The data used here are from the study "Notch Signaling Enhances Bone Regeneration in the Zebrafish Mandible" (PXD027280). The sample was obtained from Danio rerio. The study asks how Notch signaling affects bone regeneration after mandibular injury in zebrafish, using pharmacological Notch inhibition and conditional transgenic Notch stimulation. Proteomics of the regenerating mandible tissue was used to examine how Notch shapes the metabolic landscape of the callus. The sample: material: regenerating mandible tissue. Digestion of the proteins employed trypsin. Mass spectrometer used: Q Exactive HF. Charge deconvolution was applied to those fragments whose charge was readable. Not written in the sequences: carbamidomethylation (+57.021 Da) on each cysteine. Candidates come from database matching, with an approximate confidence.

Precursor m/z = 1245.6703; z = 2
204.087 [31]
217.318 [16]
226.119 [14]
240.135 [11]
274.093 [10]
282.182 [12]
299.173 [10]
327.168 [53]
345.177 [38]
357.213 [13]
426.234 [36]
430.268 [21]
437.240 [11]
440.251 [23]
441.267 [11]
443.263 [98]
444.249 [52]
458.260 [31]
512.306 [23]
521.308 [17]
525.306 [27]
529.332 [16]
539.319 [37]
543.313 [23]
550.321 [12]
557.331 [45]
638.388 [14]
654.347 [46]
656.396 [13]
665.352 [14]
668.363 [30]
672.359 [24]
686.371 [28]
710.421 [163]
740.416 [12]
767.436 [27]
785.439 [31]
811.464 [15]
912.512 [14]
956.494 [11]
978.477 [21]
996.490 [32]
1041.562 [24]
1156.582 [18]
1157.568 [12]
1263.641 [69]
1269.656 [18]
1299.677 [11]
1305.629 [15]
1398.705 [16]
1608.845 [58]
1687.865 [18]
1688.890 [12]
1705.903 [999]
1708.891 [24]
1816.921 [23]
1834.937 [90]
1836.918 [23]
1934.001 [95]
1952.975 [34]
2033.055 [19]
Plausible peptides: {"LSGSIVVEPPIEIDETTPGLPQAK": 0.99}
Modifications: none
Formula: C111H184N26O38
Bond coverage: 14 of 23
Protein: Uncharacterized protein col6a3 isoform X1 (col6a3, A0AC58GGD6)
Location: 12186-12209
Stretches of unproven order: L1-S4, P10-I11, P18-L20, P21-K24
Peak labels:
* 443.263 = y4
* 710.421 = y7 +PGL
* 811.464 = y8 +T
* 912.512 = y9 +T
* 1041.562 = y10 +E
* 1156.582 = y11 +D
* 1269.656 = y12 +I
* 1398.705 = y13 +E
* 1608.845 = y15 +PI
* 1705.903 = y16 +P
* 1834.937 = y17 +E
* 1934.001 = y18 +V
* 2033.055 = y19 +V
* 345.177 = b4
* 458.260 = b5 +I
* 557.331 = b6 +V
* 656.396 = b7 +V
* 785.439 = b8 +E
* 426.234 = y4-NH3
* 1687.865 = y16-H2O
* 1688.890 = y16-NH3
* 1816.921 = y17-H2O
* 240.135 = b3-H2O
* 327.168 = b4-H2O
* 440.251 = b5-H2O
* 539.319 = b6-H2O
* 638.388 = b7-H2O
* 767.436 = b8-H2O
* 430.268 = a5
* 529.332 = a6
* 226.119 = internal-PQ
* 357.213 = internal-GSIV
* 437.240 = internal-EPPI
* 441.267 = internal-IVVE
* 550.321 = internal-PPIEI
* 665.352 = internal-PPIEID